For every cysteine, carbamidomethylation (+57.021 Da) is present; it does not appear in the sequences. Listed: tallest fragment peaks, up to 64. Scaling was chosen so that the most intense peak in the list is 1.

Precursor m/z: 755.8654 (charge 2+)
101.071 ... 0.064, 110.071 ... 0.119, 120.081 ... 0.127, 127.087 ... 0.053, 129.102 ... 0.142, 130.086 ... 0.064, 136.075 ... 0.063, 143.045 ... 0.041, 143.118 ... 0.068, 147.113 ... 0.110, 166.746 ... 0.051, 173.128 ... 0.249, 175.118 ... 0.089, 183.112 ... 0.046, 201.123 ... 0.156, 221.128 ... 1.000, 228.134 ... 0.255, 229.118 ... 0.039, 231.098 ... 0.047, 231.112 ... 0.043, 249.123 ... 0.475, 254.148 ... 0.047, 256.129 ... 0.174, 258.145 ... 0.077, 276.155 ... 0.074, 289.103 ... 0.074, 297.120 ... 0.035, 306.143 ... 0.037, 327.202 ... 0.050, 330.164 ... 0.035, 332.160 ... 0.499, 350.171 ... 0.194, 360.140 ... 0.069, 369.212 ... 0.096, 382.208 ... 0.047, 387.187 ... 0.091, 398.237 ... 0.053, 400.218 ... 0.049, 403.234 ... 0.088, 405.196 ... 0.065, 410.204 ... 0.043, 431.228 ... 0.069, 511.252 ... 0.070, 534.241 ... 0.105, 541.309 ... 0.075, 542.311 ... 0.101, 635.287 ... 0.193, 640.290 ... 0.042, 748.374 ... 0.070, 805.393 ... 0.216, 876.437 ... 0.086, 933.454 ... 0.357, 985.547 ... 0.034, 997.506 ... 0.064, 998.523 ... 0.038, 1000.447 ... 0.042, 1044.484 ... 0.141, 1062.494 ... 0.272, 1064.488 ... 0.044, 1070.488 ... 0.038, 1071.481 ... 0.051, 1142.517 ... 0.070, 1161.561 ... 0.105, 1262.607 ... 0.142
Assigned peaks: 120.081: imm(F), 129.102: y1-H2O, 130.086: y1-NH3, 147.113: y1, 173.128: int TV-CO, 183.112: int TV-H2O, 201.123: int TV, 221.128: a2, 229.118: int VE, 231.098: int TE, 231.112: b2-H2O, 249.123: b2, 258.145: y2-H2O, 276.155: y2, 330.164: int TVE, 332.160: b3-H2O, 350.171: b3, 360.140: int TEE, 387.187: y3-H2O, 405.196: y3, 431.228: b4-H2O, 534.241: y4, 635.287: y5, 748.374: y6, 805.393: y7, 933.454: y9, 1044.484: y10-H2O, 1062.494: y10, 1161.561: y11, 1262.607: y12
Putative IDs:
  TFTVEGAGLTEEQ[Deamidated]K, probability 99%
Share of listed intensity explained: 69% | Protein match: Protein-glutamine gamma-glutamyltransferase 2 (TGM2, P21980) | Protein's organism: Homo sapiens | Observed mass: 1509.716 Da

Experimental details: Source species: Homo sapiens. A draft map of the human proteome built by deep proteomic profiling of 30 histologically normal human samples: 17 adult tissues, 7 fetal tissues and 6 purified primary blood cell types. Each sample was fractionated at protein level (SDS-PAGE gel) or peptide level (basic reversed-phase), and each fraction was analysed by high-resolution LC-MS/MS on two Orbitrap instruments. The sample: clinical group: histologically normal; time: adult; material: liver; extract: basic reversed-phase peptide fractionation; method: basic reversed-phase fractionation, LTQ Orbitrap Velos; fraction: 20. Fragmented using HCD.